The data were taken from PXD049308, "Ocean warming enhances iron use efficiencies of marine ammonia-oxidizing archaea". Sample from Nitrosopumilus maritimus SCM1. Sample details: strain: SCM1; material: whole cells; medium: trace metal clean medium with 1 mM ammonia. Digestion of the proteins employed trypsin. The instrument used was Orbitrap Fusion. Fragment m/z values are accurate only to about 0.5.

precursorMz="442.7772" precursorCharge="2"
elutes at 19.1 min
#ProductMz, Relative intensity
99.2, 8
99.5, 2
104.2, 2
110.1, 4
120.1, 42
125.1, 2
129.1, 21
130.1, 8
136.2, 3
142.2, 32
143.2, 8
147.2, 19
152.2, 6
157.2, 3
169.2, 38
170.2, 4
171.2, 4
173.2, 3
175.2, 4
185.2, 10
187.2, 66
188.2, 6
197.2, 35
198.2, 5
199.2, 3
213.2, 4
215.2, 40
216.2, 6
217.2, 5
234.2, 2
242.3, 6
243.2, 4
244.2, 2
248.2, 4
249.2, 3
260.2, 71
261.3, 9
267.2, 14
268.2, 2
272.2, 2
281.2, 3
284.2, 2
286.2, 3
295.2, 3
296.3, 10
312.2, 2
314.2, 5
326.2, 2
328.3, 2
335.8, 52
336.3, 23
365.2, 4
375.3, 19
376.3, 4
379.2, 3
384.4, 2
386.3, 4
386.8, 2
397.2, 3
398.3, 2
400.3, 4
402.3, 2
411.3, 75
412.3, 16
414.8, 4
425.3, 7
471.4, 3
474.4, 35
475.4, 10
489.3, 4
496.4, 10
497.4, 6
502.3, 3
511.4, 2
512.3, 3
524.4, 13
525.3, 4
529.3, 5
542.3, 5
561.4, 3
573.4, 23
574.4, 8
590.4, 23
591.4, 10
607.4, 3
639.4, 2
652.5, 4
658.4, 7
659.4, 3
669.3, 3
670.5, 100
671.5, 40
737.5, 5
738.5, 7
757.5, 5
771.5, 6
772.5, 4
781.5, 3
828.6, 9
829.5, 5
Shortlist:
  ITPVVDLK, probability 99%
Modifications: none
Formula: C41H73N9O12
Precursor error: +2.2 ppm
Share of listed intensity explained: 58%
Organism: Nitrosopumilus maritimus
Precursor neutral mass: 883.540 Da
Fragment matches: y1-H2O at 129.1, y1 at 147.2, a2 at 187.2, b2-H2O at 197.2, b2 at 215.2, y2-H2O at 242.3, y2 at 260.2, a3 at 284.2, b3 at 312.2, y6++ at 335.8, y3 at 375.3, y3 isotope at 376.3, b4 at 411.3, b4 isotope at 412.3, y4 at 474.4, y4 isotope at 475.4, y5 at 573.4, y5 isotope at 574.4, b6-H2O at 607.4, y6-H2O at 652.5, y6 at 670.5, y6 isotope at 671.5, b7 at 738.5, y7 at 771.5